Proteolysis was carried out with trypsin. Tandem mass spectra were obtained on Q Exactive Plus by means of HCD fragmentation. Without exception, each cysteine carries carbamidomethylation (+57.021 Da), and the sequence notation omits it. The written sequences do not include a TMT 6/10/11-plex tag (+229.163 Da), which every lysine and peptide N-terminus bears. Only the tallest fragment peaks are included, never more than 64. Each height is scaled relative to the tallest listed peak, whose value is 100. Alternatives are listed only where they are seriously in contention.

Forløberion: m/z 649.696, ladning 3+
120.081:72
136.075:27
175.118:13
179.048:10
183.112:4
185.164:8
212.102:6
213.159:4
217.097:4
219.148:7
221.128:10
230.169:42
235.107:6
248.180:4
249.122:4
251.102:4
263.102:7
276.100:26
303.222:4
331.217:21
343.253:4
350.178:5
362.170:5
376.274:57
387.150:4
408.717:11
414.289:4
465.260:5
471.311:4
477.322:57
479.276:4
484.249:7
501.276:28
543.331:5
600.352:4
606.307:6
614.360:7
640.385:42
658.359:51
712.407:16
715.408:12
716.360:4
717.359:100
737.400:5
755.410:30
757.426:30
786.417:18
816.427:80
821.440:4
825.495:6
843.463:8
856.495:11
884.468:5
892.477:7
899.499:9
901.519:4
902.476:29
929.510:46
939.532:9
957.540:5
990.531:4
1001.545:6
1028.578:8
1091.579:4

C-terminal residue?
Arginine, written R.

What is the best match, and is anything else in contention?
LAEDVVTFQTLPTQR, probability 99%

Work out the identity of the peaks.
120.081 is imm. F; 175.118 is y1; 230.169 is tag ion; 343.253 is b1; 414.289 is b2; 484.249 is y4-NH3; 501.276 is y4; 543.331 is b3; 614.360 is y5; 658.359 is b4; 715.408 is y6; 757.426 is b5; 843.463 is y7; 856.495 is b6; 939.532 is b7-H2O; 957.540 is b7; 990.531 is y8; 1091.579 is y9

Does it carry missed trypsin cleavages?
No, none.